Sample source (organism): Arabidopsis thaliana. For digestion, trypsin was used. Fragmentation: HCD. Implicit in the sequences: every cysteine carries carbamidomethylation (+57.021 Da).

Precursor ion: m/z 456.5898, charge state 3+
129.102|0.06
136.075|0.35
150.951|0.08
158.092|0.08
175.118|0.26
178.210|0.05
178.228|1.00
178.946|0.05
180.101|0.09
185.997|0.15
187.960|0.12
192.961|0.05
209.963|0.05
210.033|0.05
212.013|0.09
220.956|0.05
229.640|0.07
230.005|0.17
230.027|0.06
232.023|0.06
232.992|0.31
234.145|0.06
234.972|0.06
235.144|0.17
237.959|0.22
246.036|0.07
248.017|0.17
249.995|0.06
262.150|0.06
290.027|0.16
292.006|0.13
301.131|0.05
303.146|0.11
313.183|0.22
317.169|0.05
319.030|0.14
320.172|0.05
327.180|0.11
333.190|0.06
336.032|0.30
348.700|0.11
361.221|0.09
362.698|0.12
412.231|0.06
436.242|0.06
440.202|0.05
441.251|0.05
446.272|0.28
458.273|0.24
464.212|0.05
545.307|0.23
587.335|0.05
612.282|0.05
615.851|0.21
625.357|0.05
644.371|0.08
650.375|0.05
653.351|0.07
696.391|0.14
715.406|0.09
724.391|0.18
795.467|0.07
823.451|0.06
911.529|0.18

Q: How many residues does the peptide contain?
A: It has 12 residues.

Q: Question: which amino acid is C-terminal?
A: Residue: arginine (R).

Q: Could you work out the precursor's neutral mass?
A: Applying (m/z − 1.00728) × 3 yields 1366.748 Da.

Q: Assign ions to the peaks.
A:
175.118,y1
361.221,y3
458.273,y4
229.640,y4^2
545.307,y5
644.371,y6
715.406,y7
911.529,y9
615.851,y11^2
301.131,b2
653.351,b5
327.180,b5^2
724.391,b6
362.698,b6^2
823.451,b7
412.231,b7^2
158.092,y1-17
441.251,y4-17
440.202,b3-17
625.357,a5
696.391,a6
795.467,a7
136.075,imm. Y

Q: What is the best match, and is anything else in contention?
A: HYRPVAVSPSVR
How sure: confident, 99%

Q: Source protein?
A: Methylcrotonoyl-CoA carboxylase subunit alpha, mitochondrial (MCCA, Q42523), residues 394 to 405 (shared; other genes: 2).